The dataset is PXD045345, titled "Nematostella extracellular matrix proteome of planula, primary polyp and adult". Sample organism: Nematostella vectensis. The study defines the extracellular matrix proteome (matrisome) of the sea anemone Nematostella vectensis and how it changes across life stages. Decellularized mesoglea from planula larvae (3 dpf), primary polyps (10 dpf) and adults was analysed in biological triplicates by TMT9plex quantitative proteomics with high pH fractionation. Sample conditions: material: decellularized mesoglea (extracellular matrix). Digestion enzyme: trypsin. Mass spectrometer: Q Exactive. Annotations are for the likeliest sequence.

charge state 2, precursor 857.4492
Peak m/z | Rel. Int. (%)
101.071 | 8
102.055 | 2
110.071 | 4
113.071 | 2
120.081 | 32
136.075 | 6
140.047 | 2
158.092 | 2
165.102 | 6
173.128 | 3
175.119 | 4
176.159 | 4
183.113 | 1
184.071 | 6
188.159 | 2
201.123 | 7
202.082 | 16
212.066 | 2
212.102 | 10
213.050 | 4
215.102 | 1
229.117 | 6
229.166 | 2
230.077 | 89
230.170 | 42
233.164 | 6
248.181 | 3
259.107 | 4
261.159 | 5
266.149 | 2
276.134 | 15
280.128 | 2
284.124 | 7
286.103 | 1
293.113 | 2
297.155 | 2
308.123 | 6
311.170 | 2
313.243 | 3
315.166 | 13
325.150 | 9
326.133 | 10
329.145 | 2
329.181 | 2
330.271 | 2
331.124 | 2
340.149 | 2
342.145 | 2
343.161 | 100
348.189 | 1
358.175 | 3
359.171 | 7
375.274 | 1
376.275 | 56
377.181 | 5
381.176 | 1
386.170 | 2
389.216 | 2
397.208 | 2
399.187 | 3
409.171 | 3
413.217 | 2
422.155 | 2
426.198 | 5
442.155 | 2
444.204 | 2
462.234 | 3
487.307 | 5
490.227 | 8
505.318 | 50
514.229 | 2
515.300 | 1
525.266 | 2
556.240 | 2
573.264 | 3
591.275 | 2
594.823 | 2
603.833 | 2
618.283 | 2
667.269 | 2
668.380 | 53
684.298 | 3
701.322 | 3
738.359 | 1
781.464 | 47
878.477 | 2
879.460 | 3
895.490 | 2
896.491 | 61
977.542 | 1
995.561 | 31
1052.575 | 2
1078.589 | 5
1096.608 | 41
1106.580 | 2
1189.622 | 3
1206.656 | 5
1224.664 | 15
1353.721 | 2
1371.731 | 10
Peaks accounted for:
y(1) 376.275
y(2) 505.318
y(3) 668.380
y(4) 781.464
y(5) 896.491
y(6) 995.561
y(7) 1096.608
y(8) 1224.664
y(9) 1371.731
b(2) 230.077
b(3) 343.161
b(4) 490.227
b(5) 618.283
y(2)-H2O 487.307
y(5)-H2O 878.477
y(5)-NH3 879.460
y(6)-H2O 977.542
y(7)-H2O 1078.589
y(8)-H2O 1206.656
y(8)-H2O++ 603.833
y(9)-H2O 1353.721
b(2)-H2O 212.066
b(2)-NH3 213.050
b(3)-H2O 325.150
b(3)-NH3 326.133
b(6)-H2O 701.322
a(2) 202.082
a(3) 315.166
a(4) 462.234
int TV-CO 173.128
int TV-H2O 183.113
int TV 201.123
int VD 215.102
int DL 229.117
int LF-CO 233.164
int LF 261.159
int FQ 276.134
int YE 293.113
int QTV-H2O 311.170
int QTV 329.181
int FQT-H2O 359.171
int FQT 377.181
int LFQ 389.216
Q immonium 101.071
E immonium 102.055
F immonium 120.081
Y immonium 136.075
tag ion 230.170
Plausible peptides:
- NDLFQTVDLYEK[TMT6plex] 99%
Calculated mass: 1712.8824 Da
Share of listed intensity explained: 85%
Cleavages seen: 10 of 11
Measured neutral mass: 1712.884 Da